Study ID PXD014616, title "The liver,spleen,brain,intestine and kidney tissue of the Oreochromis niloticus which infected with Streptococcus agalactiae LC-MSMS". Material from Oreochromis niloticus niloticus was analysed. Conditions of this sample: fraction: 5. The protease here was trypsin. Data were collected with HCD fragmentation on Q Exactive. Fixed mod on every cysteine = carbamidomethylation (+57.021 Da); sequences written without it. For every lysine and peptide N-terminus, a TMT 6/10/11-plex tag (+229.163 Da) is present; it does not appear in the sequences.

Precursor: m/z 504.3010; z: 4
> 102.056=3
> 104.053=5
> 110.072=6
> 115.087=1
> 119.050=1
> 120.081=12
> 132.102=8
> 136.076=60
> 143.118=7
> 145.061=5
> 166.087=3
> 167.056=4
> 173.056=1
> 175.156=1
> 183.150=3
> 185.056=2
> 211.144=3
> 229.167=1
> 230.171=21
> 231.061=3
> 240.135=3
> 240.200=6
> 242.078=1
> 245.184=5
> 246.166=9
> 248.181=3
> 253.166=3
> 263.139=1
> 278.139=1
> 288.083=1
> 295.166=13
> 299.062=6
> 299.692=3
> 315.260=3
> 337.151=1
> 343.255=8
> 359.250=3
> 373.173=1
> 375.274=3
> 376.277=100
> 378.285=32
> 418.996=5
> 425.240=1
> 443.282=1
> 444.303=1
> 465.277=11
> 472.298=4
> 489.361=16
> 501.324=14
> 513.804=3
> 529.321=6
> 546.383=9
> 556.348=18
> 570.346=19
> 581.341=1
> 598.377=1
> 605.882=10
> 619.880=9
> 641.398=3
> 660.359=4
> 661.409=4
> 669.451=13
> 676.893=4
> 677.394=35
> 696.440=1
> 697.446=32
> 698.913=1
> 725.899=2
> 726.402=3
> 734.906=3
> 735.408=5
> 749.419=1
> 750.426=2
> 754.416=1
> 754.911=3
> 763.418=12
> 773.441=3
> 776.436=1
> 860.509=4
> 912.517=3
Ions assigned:
376.277  y1
489.361  y2
245.184  y2^2
546.383  y3
661.409  y4
776.436  y5
343.255  b1
472.298  b2
529.321  b3
660.359  b4
773.441  b5
465.277  b6^2
513.804  b7^2
570.346  b8^2
619.880  b9^2
677.394  b10^2
734.906  b11^2
763.418  b12^2
359.250  y1-NH3
912.517  b6-NH3
725.899  b11-H2O^2
754.416  b12-H2O^2
754.911  b12-NH3^2
315.260  a1
444.303  a2
501.324  a3
145.061  int. N[Deamidated]G-CO
173.056  int. N[Deamidated]G
183.150  int. PL-CO
211.144  int. PL
231.061  int. DN[Deamidated]
288.083  int. DN[Deamidated]G
425.240  int. PLVD
102.056  E immonium
104.053  M immonium
230.171  whole tag
726.402  b11-H2O^2 iso1
735.408  b11^2 iso1
Sequence: LEGMLRPLVDN[Deamidated]GLK
Match confidence: firm, 99%
Elemental formula: C84[13C]8H158N20[15N]2O25S; Calculated mass: 2013.1698 Da; Share of listed intensity explained: 54%; Bond coverage: 13 of 13; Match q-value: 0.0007; From protein: Multifunctional fusion protein (LOC100699899, I3K4Z7); Position in protein: 63-76